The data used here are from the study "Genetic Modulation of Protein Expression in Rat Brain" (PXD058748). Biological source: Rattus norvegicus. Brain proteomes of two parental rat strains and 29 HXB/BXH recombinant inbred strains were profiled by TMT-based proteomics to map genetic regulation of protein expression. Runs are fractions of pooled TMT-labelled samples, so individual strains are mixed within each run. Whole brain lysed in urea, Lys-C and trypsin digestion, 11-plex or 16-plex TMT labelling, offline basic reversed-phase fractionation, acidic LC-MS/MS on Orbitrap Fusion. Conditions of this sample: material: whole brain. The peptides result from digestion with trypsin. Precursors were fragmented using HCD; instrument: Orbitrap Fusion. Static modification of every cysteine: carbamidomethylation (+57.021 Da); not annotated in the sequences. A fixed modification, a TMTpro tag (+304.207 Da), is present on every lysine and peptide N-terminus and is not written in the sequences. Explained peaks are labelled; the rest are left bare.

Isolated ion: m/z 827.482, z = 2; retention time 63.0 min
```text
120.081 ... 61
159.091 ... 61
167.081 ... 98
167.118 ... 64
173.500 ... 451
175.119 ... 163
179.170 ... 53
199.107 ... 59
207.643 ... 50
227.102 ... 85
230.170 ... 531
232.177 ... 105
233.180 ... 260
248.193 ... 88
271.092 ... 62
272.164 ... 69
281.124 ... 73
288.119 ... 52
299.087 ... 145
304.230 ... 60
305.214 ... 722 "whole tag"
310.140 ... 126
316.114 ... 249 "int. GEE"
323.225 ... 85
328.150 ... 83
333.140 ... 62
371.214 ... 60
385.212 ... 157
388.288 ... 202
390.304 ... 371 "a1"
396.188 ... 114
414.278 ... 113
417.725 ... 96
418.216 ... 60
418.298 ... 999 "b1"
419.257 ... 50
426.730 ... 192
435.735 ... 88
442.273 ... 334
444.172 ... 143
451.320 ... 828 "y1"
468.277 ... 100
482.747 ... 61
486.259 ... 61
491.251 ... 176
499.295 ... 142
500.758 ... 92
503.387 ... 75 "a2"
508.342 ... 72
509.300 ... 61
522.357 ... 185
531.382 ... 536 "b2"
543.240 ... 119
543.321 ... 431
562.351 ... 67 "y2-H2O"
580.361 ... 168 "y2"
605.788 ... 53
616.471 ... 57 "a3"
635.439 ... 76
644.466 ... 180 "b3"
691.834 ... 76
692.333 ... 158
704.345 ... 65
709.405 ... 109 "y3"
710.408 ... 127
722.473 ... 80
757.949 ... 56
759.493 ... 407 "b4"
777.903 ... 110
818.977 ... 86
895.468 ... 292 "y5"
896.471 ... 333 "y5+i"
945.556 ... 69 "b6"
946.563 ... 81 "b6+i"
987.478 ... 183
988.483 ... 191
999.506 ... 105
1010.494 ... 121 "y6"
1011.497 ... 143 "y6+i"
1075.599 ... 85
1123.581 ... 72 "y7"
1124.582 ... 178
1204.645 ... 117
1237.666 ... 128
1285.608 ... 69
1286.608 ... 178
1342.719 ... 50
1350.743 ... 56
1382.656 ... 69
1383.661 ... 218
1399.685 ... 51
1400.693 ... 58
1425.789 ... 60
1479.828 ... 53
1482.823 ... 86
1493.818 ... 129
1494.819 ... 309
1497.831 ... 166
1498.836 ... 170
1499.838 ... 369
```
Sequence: LILDGEEEK (confidence 0.99)
PTMs: only the fixed ones | Chemical formula: C61[13C]14H126N12[15N]4O24 | Theoretical neutral mass: 1652.9482 Da | Bonds covered: 7 of 8 | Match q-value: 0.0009 | Neutral mass: 1652.949 Da
Probable second peptide in the scan: HTPETEVPPSNPWQNWTR (3+, m/z 827.41): 175.12 y1, 543.32 b2, 704.35 y5, 987.48 y7, 999.51 b6, 1285.61 y10, 1382.66 y11